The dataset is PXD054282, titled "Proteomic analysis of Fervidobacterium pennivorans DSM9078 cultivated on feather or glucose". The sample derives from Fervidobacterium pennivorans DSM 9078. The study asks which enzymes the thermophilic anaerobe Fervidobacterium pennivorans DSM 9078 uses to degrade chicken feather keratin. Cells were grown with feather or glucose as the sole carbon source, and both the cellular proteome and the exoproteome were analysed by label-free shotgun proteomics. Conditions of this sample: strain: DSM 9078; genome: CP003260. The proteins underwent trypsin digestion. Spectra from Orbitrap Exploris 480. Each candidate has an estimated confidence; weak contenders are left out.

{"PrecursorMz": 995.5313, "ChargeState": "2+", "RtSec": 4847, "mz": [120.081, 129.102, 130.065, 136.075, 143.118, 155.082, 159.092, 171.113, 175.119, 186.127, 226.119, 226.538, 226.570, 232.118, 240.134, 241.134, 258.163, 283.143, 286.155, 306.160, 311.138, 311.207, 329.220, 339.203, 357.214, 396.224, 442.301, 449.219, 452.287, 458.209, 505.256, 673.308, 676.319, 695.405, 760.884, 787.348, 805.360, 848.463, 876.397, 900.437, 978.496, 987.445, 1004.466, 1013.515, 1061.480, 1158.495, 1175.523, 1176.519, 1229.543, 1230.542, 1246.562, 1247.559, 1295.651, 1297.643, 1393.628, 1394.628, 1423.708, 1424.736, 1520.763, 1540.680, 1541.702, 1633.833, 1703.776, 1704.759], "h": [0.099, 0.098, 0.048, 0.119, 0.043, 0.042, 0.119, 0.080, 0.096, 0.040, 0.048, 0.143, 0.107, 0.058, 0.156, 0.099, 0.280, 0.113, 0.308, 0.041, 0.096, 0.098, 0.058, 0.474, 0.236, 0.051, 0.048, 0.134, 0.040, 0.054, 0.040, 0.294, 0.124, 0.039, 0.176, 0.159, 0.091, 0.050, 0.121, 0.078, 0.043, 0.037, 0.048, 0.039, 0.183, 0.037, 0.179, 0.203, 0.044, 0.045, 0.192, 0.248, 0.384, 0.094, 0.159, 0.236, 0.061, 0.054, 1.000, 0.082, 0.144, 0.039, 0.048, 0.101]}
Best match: GISVIPGAPANLINPPSGC(cam)R
Probability correct: 0.99
Lower-ranked matches: none close
Modified residues: carbamidomethylation on C19 | Formula: C86H144N26O26S | Mass error: +0.7 ppm | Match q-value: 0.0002 | Source protein: Oligopeptide/dipeptide ABC transporter, ATP-binding protein (Ferpe_0406, H9UAK3) | Taxon: Fervidobacterium pennivorans | Residues the ladder does not order: G1-I2, S3-V4, G7-A8, P9-N11, P15-C19
Fragment ions: 175.12 = y1 +R; 673.31 = y6; 787.35 = y7 +N; 900.44 = y8 +I; 1013.52 = y9 +L; 1295.65 = y12 +PAN; 1423.71 = y14 +GA; 1520.76 = y15 +P; 760.88 = y15++; 1633.83 = y16 +I; 171.11 = b2 +GI; 357.21 = b4 +SV; 695.41 = b8; 240.13 = b3-H2O; 339.20 = b4-H2O; 452.29 = b5-H2O; 143.12 = a2; 329.22 = a4; 155.08 = internal PG; 226.12 = internal PGA; 396.22 = internal PANL
Probably co-isolated: WVYFFANGQAEGNAQMR, 2+, precursor 994.96. Ions: 286.16 = b2; 306.16 = y2; 449.22 = b3; 505.26 = y4; 676.32 = y6; 805.36 = y7; 876.40 = y8; 1061.48 = y10; 1175.52 = y11; 1246.56 = y12; 1393.63 = y13